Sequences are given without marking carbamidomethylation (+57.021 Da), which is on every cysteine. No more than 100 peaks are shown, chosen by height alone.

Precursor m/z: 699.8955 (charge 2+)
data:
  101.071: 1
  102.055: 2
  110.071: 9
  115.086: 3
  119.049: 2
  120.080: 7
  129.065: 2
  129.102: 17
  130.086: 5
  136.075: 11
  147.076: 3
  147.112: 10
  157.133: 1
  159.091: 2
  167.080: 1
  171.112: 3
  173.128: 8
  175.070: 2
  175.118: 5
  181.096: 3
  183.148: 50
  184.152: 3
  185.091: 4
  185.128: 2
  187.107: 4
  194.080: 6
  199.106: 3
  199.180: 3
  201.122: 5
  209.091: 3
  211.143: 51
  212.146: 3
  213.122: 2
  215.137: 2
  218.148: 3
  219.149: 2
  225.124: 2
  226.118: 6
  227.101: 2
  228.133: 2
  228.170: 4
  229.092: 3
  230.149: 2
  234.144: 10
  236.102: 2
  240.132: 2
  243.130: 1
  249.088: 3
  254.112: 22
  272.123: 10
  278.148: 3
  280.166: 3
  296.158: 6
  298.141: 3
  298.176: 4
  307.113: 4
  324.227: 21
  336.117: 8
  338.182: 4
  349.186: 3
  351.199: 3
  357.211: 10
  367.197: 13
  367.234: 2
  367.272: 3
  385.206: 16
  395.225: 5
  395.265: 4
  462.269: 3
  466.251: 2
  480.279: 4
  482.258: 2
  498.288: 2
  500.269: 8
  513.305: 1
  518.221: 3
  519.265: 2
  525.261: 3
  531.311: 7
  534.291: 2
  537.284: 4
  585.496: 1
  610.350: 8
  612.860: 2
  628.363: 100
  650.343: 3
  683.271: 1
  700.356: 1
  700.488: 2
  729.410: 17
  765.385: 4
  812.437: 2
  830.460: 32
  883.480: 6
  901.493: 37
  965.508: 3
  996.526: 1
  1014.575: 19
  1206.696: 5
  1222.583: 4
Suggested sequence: SSPLLATTPPTVSK (confidence 99%)
Mods: none
Chemical formula: C62H107N15O21
Precursor error: -0.1 ppm
Annotated peaks: y1-H2O 129.102, y1-NH3 130.086, a2 147.076, y1 147.112, int LA-CO 157.133, int SP-H2O 167.080, int TP-CO 171.112, int TV-CO 173.128, b2 175.070, int TP-H2O 181.096, int PL-CO 183.148, int PL-CO iso1 184.152, int SP 185.091, int LA 185.128, int VS 187.107, int TP 199.106, int TV 201.122, int PL 211.143, int PL iso1 212.146, y2 234.144, b3-H2O 254.112, b3 272.123, int TPP-H2O 278.148, int SPL-H2O 280.166, int TPP 296.158, int SPL 298.176, int PLL 324.227, a4 357.211, b4-H2O 367.197, b4 385.206, int PPTV 395.225, int PLLA 395.265, b5-H2O 480.279, int PPTVS 482.258, b5 498.288, y5-H2O 513.305, y5 531.311, y6-H2O 610.350, y12^2 612.860, y6 628.363, y7 729.410, y8 830.460, y9-H2O 883.480, y9 901.493, y10 1014.575, y12-H2O 1206.696

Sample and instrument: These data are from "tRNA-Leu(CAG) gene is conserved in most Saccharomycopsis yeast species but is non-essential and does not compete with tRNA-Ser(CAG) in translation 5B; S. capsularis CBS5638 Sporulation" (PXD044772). Species sampled: Saccharomycopsis capsularis. The sample: strain: CBS5638; material: cells; treatment: sporulation; time: 24 days; medium: YM agar. Enzyme: trypsin. Measurements were performed with Q Exactive as the instrument. Peaks come from MaxQuant's processed lists, in which most multiply charged fragments are given as 1+.